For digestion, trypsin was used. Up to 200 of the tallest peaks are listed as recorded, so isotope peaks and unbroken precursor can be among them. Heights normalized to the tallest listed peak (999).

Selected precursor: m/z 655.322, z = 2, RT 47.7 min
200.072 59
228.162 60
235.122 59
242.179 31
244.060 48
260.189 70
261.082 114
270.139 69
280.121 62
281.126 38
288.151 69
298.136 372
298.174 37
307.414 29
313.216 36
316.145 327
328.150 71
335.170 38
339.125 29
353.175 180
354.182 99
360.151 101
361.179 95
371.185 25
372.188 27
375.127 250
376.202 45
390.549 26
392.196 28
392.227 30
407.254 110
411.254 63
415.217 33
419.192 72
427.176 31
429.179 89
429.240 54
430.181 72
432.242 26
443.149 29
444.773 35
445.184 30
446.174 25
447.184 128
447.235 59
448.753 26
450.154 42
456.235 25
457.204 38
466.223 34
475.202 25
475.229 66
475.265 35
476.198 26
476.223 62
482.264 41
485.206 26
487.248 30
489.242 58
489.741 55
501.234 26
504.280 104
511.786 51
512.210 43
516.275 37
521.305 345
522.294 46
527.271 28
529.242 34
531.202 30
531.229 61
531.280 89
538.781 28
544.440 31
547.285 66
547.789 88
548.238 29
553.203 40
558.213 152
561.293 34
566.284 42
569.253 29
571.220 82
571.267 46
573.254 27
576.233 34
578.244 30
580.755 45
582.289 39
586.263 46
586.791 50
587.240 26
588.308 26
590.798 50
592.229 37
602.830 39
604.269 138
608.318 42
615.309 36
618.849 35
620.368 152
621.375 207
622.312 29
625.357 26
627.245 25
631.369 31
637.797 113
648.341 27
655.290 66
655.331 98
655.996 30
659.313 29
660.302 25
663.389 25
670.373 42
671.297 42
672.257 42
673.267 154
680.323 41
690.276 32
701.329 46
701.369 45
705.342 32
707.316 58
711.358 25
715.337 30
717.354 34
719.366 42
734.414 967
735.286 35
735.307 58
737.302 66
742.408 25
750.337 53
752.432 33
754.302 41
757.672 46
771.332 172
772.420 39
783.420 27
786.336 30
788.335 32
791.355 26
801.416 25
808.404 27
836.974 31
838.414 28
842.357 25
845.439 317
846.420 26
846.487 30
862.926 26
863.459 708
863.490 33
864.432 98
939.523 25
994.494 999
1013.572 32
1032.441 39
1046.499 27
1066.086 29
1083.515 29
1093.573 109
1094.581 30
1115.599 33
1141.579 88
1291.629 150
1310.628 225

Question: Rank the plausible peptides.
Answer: ESVMENVNFIK (prob. 99%)

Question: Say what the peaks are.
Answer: y4 = 521.305 | y5 = 620.368 | y6 = 734.414 | y7 = 863.459 | y8 = 994.494 | y9 = 1093.573 | y9 2+ = 547.285 | y10 2+ = 590.798 | b3 = 316.145 | b4 = 447.184 | b5 = 576.233 | b6 = 690.276 | y4-NH3 = 504.280 | y7-H2O = 845.439 | y7-NH3 = 846.420 | y8-NH3 2+ = 489.242 | y9-NH3 2+ = 538.781 | y10-NH3 2+ = 582.289 | b3-H2O = 298.136 | b4-H2O = 429.179 | b5-H2O = 558.213 | b6-H2O = 672.257 | b7-H2O = 771.332 | b9-H2O = 1032.441 | a3 = 288.151 | a4 = 419.192 | a5 = 548.238 | internal-ENVN = 457.204 | internal-NVNF = 475.229 | y8-NH3 2+ isotope = 489.741 | y9 2+ isotope = 547.789 | y9 isotope = 1094.581

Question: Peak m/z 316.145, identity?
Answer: The ion b3 gives the peak at m/z 316.145; it corresponds to the first 3 residues (ESV), charge 1+.

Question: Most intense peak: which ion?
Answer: m/z: 994.494 | Ion: y8 | Description: the last 8 residues (MENVNFIK), charge 1+

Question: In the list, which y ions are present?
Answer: y4, y5, y6, y7, y8, y9 and y10.

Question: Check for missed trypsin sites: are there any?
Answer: No missed sites.